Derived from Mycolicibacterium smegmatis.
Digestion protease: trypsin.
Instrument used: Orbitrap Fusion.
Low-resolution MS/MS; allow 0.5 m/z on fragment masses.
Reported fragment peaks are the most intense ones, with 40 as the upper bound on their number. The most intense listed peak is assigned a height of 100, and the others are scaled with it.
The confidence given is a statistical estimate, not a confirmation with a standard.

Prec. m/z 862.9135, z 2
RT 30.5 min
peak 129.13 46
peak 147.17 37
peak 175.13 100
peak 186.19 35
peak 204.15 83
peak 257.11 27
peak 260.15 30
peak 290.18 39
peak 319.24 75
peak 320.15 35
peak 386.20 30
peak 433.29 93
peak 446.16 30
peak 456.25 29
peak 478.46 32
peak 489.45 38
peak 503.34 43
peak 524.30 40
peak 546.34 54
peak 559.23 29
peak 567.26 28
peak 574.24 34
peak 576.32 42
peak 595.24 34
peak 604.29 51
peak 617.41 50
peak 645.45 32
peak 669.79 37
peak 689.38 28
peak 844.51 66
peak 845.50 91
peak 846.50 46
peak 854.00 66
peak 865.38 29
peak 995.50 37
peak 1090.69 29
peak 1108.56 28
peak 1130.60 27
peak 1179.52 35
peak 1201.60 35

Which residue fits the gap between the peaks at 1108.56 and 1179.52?
The step is 70.96; alanine (A) has residue mass 71.04 and matches it.

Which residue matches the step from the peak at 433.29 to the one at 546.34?
The distance between the peaks is 113.05, which fits the residue mass of leucine or isoleucine (L/I), 113.08.

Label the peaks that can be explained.
| m/z | ion |
|---|---|
| 129.13 | y1-H2O |
| 147.17 | y1 |
| 186.19 | y2-H2O |
| 204.15 | y2 |
| 257.11 | b3-NH3 |
| 319.24 | y3 |
| 433.29 | y4 |
| 524.30 | b5 |
| 546.34 | y5 |
| 567.26 | a6 |
| 595.24 | b6 |
| 617.41 | y6 |
| 669.79 | y13++ |
| 844.51 | y8 |
| 854.00 | parent-H2O++ |
| 995.50 | b10 |
| 1108.56 | b11 |
| 1130.60 | y11 |
| 1179.52 | b12 |
| 1201.60 | y12 |

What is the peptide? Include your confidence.
ESGLHADGNNIAINDGK
How sure: firm
Other possibilities: none close